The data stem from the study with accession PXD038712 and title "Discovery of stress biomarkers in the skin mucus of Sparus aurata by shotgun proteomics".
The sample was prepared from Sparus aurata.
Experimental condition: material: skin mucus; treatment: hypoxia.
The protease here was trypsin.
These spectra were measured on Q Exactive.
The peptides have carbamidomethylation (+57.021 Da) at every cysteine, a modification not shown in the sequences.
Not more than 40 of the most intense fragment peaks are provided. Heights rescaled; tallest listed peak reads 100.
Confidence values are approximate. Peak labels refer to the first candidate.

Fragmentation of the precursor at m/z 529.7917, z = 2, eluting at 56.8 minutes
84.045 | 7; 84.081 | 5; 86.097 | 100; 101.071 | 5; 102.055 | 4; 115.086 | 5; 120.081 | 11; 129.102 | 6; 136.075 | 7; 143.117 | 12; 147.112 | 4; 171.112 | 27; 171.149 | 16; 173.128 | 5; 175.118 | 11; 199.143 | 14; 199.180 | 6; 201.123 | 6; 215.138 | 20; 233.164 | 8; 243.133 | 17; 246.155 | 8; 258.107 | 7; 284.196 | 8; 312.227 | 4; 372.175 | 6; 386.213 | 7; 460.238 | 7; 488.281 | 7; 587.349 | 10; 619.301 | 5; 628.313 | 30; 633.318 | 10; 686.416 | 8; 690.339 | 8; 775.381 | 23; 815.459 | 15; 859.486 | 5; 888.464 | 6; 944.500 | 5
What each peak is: {"175.118": "y1", "386.213": "y3", "628.313": "y6", "775.381": "y7", "888.464": "y8", "171.112": "b2", "284.196": "b3", "488.281": "b5", "143.117": "a2", "86.097": "immonium L/I", "120.081": "immonium F"}
Ranking:
1. VALFGANPNR, firm
Modifications: none; Precursor error: +1.9 ppm; Share of listed intensity explained: 51%; Backbone bonds with an ion: 6 of 9; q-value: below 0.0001; Species: Sparus aurata; Neutral mass: 1057.569 Da